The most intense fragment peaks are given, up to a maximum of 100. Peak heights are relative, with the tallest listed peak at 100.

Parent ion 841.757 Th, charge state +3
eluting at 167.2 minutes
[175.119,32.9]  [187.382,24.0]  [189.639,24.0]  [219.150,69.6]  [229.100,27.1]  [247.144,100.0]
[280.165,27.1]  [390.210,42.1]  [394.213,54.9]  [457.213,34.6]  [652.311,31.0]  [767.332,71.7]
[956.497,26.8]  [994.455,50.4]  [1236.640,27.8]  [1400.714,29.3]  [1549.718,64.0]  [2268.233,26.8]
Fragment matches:
y_1+	175.12
y_4+	390.21
y_6+	652.31
y_7+	767.33
y_9+	994.46
y_14+	1549.72
b_2+	247.14
b_3+	394.21
a_2+	219.15
int PM	229.10
int PMLD	457.21
Rank 1: VFFVPSPSIPMLDVNIDFDAGSR, 0.90
Calculated monoisotopic mass: 2522.2515 Da; Matched intensity: 76%; Bond coverage: 8 of 22; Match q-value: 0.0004; Protein match: Peptidase M16-like protein (Probable peptidase signal peptide protein) (Rmet_0283, Q1LRQ7); Protein's organism: Cupriavidus metallidurans

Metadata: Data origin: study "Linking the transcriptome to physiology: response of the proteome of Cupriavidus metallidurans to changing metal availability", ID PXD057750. Species of origin: Cupriavidus metallidurans CH34. Sample details: medium: Tris-buffered mineral salt medium with sodium gluconate. Protease for the digest: trypsin. Instrument: Orbitrap Exploris 480, HCD.